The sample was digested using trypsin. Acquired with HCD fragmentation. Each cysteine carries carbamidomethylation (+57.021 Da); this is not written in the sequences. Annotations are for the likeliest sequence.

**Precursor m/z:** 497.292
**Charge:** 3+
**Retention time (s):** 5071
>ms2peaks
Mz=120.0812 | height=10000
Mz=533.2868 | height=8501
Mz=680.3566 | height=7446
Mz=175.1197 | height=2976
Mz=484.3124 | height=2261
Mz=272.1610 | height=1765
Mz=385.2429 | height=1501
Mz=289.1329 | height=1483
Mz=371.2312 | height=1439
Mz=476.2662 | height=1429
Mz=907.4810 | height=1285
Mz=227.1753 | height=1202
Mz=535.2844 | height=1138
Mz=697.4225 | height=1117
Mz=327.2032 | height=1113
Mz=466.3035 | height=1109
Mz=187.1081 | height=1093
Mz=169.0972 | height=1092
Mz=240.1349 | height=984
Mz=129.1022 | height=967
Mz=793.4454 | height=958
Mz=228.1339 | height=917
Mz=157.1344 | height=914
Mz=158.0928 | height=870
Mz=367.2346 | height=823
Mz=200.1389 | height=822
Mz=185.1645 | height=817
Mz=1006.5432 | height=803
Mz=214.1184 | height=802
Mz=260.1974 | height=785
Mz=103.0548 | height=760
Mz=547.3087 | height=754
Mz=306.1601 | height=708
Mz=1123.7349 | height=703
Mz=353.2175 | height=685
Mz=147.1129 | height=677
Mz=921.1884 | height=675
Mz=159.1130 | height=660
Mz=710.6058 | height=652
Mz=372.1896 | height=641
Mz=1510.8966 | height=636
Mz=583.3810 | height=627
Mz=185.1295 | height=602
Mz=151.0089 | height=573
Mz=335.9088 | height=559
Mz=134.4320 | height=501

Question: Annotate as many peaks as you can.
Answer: F immonium 120.08, AI-CO internal 157.13, y1-NH3 158.09, a2 159.11, b2-H2O 169.10, y1 175.12, AI internal 185.13, b2 187.11, NI-CO internal 200.14, VN internal 214.12, IL internal 227.18, NI internal 228.13, b3-H2O 240.13, SAI internal 272.16, y2-NH3 289.13, y2 306.16, LVN internal 327.20, b4-H2O 353.22, b4 371.23, SAIL internal 385.24, b5-H2O 466.30, y4 476.27, b5 484.31, y5 533.29, b6 583.38, y6 680.36, b7 697.42, y7 793.45, y8 907.48, y9 1006.54

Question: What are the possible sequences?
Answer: {"VSAILVNIFGGIMR": 0.99}